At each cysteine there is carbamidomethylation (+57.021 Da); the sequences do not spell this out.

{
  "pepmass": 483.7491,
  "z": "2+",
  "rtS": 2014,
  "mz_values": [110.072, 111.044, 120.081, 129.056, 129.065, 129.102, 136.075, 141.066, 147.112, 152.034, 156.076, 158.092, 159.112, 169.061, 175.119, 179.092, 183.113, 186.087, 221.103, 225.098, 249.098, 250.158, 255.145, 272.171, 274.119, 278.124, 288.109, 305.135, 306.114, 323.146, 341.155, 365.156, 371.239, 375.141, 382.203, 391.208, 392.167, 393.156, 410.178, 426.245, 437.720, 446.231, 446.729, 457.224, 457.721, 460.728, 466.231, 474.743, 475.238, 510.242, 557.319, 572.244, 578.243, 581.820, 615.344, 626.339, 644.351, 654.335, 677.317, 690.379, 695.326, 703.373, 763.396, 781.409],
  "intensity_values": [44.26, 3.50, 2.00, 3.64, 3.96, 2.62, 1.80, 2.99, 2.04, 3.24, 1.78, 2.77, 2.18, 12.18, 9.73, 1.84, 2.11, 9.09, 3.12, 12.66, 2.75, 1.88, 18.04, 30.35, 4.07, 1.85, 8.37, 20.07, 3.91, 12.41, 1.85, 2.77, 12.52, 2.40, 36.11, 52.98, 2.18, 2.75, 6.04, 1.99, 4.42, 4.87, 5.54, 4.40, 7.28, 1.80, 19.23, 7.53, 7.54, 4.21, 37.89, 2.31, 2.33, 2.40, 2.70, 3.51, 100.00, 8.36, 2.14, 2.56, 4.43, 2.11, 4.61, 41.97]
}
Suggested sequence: GQHSWVPR, 0.99
Monoisotopic mass: 965.4831 Da; Organism: Homo sapiens; Order not fixed by the main ion series: G1-Q2
Ion assignments: 175.119 = y1+, 272.171 = y2+, 371.239 = y3+, 557.319 = y4+, 644.351 = y5+, 781.409 = y6+, 391.208 = y6++, 186.087 = b2+, 323.146 = b3+, 410.178 = b4+, 695.326 = b6+, 255.145 = y2-NH3+, 626.339 = y5-H2O+, 763.396 = y6-H2O+, 382.203 = y6-H2O++, 446.231 = y7-H2O++, 446.729 = y7-NH3++, 169.061 = b2-NH3+, 305.135 = b3-H2O+, 392.167 = b4-H2O+, 578.243 = b5-H2O+, 677.317 = b6-H2O+, 158.092 = a2+, 474.743 = prec-H2O++, 475.238 = prec-NH3++, 225.098 = int. HS, 274.119 = int. SW, 510.242 = int. HSWV, 110.072 = Imm-H

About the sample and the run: The sample comes from Homo sapiens. Method used for fragmentation: HCD.